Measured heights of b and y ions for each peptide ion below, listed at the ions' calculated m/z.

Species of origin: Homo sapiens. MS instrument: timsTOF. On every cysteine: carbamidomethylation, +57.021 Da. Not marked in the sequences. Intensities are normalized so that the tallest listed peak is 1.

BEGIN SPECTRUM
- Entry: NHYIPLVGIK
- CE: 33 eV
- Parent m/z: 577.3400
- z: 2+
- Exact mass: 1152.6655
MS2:
x 252.11 | rel 0.22 | ion b2; x 260.20 | rel 0.32 | ion y2; x 317.22 | rel 0.32 | ion y3; x 415.17 | rel 0.53 | ion b3;
x 416.29 | rel 0.16 | ion y4; x 528.26 | rel 0.51 | ion b4; x 529.37 | rel 0.24 | ion y5; x 625.31 | rel 0.18 | ion b5;
x 626.42 | rel 1.00 | ion y6; x 738.39 | rel 0.50 | ion b6; x 739.51 | rel 0.44 | ion y7; x 837.46 | rel 0.20 | ion b7;
x 894.48 | rel 0.21 | ion b8; x 902.57 | rel 0.31 | ion y8; x 1007.57 | rel 0.21 | ion b9
END SPECTRUM

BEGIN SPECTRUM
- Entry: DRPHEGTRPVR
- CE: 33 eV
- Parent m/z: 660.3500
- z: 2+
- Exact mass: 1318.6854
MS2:
x 371.24 | rel 0.83 | ion y3; x 506.25 | rel 0.98 | ion b4; x 635.29 | rel 0.85 | ion b5; x 685.41 | rel 1.00 | ion y6;
x 949.46 | rel 0.58 | ion b8; x 1048.56 | rel 0.82 | ion y9
END SPECTRUM

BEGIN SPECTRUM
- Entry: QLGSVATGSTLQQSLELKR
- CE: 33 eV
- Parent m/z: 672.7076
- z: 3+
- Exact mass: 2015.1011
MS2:
x 386.20 | rel 0.91 | ion b4; x 416.30 | rel 0.63 | ion y3; x 608.36 | rel 0.56 | ion y10 2+; x 651.87 | rel 1.00 | ion y11 2+;
x 658.42 | rel 0.84 | ion y5; x 680.38 | rel 0.82 | ion y12 2+; x 730.91 | rel 0.84 | ion y13 2+; x 745.46 | rel 0.34 | ion y6;
x 766.43 | rel 0.94 | ion y14 2+; x 873.52 | rel 0.94 | ion y7; x 887.99 | rel 0.98 | ion y17 2+; x 1001.57 | rel 0.84 | ion y8;
x 1114.66 | rel 0.51 | ion y9; x 1143.60 | rel 0.38 | ion b12
END SPECTRUM

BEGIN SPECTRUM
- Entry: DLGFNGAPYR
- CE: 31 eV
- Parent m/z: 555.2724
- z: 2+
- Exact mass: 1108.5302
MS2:
x 229.12 | rel 0.36 | ion b2; x 286.14 | rel 0.32 | ion b3; x 433.21 | rel 0.12 | ion b4; x 435.24 | rel 1.00 | ion y3;
x 506.27 | rel 0.34 | ion y4; x 547.25 | rel 0.40 | ion b5; x 563.29 | rel 0.36 | ion y5; x 604.27 | rel 0.09 | ion b6;
x 675.31 | rel 0.28 | ion b7; x 677.34 | rel 1.00 | ion y6; x 824.40 | rel 0.22 | ion y7; x 881.43 | rel 0.83 | ion y8
END SPECTRUM

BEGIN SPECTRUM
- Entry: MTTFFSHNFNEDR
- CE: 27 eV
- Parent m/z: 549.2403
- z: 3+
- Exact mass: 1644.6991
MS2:
x 334.14 | rel 0.34 | ion b3; x 466.20 | rel 0.63 | ion y7 2+; x 533.23 | rel 0.49 | ion y4; x 583.25 | rel 0.67 | ion y9 2+;
x 656.79 | rel 0.49 | ion y10 2+; x 707.31 | rel 0.81 | ion y11 2+; x 757.84 | rel 1.00 | ion y12 2+; x 794.34 | rel 0.76 | ion y6;
x 931.40 | rel 0.46 | ion y7
END SPECTRUM

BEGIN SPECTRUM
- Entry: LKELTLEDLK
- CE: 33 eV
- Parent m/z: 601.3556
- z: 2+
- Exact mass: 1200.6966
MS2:
x 242.19 | rel 0.09 | ion b2; x 260.20 | rel 0.29 | ion y2; x 371.23 | rel 0.40 | ion b3; x 375.22 | rel 0.20 | ion y3;
x 484.31 | rel 0.11 | ion b4; x 504.27 | rel 0.39 | ion y4; x 585.36 | rel 0.31 | ion b5; x 617.35 | rel 0.20 | ion y5;
x 698.44 | rel 0.36 | ion b6; x 718.40 | rel 0.27 | ion y6; x 827.49 | rel 0.11 | ion b7; x 831.48 | rel 0.42 | ion y7;
x 942.51 | rel 0.20 | ion b8; x 960.52 | rel 1.00 | ion y8; x 1055.60 | rel 0.09 | ion b9; x 1088.62 | rel 0.15 | ion y9
END SPECTRUM

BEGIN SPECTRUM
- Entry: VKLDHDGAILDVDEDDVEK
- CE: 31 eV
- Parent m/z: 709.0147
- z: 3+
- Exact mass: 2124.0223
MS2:
x 375.22 | rel 0.27 | ion y3; x 418.72 | rel 0.46 | ion b8 2+; x 474.71 | rel 0.30 | ion y8 2+; x 475.26 | rel 0.67 | ion b9 2+;
x 490.25 | rel 0.36 | ion y4; x 531.80 | rel 1.00 | ion b10 2+; x 588.77 | rel 0.56 | ion y10 2+; x 589.31 | rel 0.52 | ion b11 2+;
x 593.34 | rel 0.39 | ion b5; x 605.28 | rel 0.60 | ion y5; x 638.85 | rel 0.64 | ion b12 2+; x 696.36 | rel 0.50 | ion b13 2+;
x 708.37 | rel 0.40 | ion b6; x 709.34 | rel 0.52 | ion y13 2+; x 734.32 | rel 0.46 | ion y6; x 765.39 | rel 0.27 | ion b7;
x 818.40 | rel 0.20 | ion b15 2+; x 836.43 | rel 0.55 | ion b8; x 849.35 | rel 0.50 | ion y7; x 875.91 | rel 0.37 | ion b16 2+;
x 948.42 | rel 0.50 | ion y8; x 949.44 | rel 0.21 | ion y17 2+; x 949.51 | rel 0.43 | ion b9; x 989.97 | rel 0.24 | ion b18 2+;
x 1062.59 | rel 0.29 | ion b10; x 1063.44 | rel 0.30 | ion y9; x 1176.53 | rel 0.46 | ion y10; x 1177.62 | rel 0.12 | ion b11
END SPECTRUM

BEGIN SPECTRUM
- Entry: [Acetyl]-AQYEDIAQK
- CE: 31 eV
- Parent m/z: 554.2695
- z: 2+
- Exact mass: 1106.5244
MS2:
x 242.11 | rel 0.24 | ion b2; x 275.17 | rel 0.14 | ion y2; x 346.21 | rel 0.20 | ion y3; x 405.18 | rel 0.30 | ion b3;
x 459.29 | rel 0.47 | ion y4; x 574.32 | rel 0.22 | ion y5; x 649.25 | rel 0.17 | ion b5; x 703.36 | rel 0.24 | ion y6;
x 762.33 | rel 0.24 | ion b6; x 866.43 | rel 1.00 | ion y7; x 994.48 | rel 0.08 | ion y8
END SPECTRUM

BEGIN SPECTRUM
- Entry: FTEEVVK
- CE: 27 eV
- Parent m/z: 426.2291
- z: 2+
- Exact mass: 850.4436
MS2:
x 246.18 | rel 0.26 | ion y2; x 345.25 | rel 0.17 | ion y3; x 378.17 | rel 0.24 | ion b3; x 474.29 | rel 0.31 | ion y4;
x 507.21 | rel 0.26 | ion b4; x 603.33 | rel 0.89 | ion y5; x 606.28 | rel 0.17 | ion b5; x 704.38 | rel 1.00 | ion y6
END SPECTRUM

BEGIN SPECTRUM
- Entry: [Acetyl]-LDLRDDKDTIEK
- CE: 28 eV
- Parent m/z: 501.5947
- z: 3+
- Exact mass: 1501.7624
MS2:
x 276.16 | rel 0.97 | ion y2; x 389.24 | rel 0.59 | ion y3; x 424.72 | rel 0.79 | ion y7 2+; x 490.29 | rel 0.41 | ion y4;
x 507.25 | rel 0.87 | ion b8 2+; x 540.31 | rel 0.87 | ion b4; x 557.77 | rel 0.92 | ion b9 2+; x 560.29 | rel 1.00 | ion y9 2+;
x 605.31 | rel 0.48 | ion y5; x 614.31 | rel 0.66 | ion b10 2+; x 616.83 | rel 0.76 | ion y10 2+; x 655.34 | rel 0.83 | ion b5;
x 674.34 | rel 0.87 | ion y11 2+; x 678.84 | rel 0.66 | ion b11 2+; x 733.41 | rel 0.71 | ion y6; x 770.37 | rel 0.57 | ion b6;
x 848.44 | rel 0.35 | ion y7; x 898.46 | rel 0.55 | ion b7; x 1114.54 | rel 0.59 | ion b9
END SPECTRUM

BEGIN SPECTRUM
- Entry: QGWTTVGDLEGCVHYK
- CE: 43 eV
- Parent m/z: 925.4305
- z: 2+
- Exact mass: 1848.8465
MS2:
x 372.17 | rel 1.00 | ion b3; x 447.24 | rel 0.68 | ion y3; x 546.30 | rel 0.41 | ion y4; x 574.26 | rel 0.64 | ion b5;
x 673.33 | rel 0.44 | ion b6; x 763.36 | rel 0.38 | ion y6; x 845.38 | rel 0.50 | ion b8; x 892.40 | rel 0.68 | ion y7;
x 1005.48 | rel 0.40 | ion y8; x 1120.51 | rel 0.64 | ion y9; x 1177.53 | rel 0.49 | ion y10; x 1276.60 | rel 0.46 | ion y11;
x 1377.65 | rel 0.26 | ion y12
END SPECTRUM

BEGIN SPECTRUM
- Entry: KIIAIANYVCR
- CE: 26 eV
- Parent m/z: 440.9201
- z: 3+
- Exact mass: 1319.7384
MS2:
x 335.15 | rel 0.59 | ion y2; x 355.27 | rel 0.20 | ion b3; x 426.31 | rel 0.37 | ion b4; x 434.22 | rel 1.00 | ion y3;
x 539.39 | rel 0.51 | ion b5; x 597.28 | rel 0.26 | ion y4; x 610.43 | rel 0.27 | ion b6; x 711.32 | rel 0.68 | ion y5;
x 724.47 | rel 0.26 | ion b7; x 782.36 | rel 0.48 | ion y6; x 887.53 | rel 0.24 | ion b8; x 895.45 | rel 0.32 | ion y7;
x 966.48 | rel 0.11 | ion y8
END SPECTRUM

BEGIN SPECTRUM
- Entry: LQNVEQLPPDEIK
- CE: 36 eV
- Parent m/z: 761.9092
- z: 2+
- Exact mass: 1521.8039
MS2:
x 260.20 | rel 0.91 | ion y2; x 356.19 | rel 0.72 | ion b3; x 504.27 | rel 0.50 | ion y4; x 698.37 | rel 1.00 | ion y6;
x 712.36 | rel 0.71 | ion b6; x 811.46 | rel 0.36 | ion y7; x 825.45 | rel 0.77 | ion b7; x 922.50 | rel 0.40 | ion b8;
x 939.51 | rel 0.76 | ion y8; x 1068.56 | rel 0.86 | ion y9; x 1167.63 | rel 0.51 | ion y10; x 1281.67 | rel 0.40 | ion y11;
x 1376.71 | rel 0.23 | ion b12
END SPECTRUM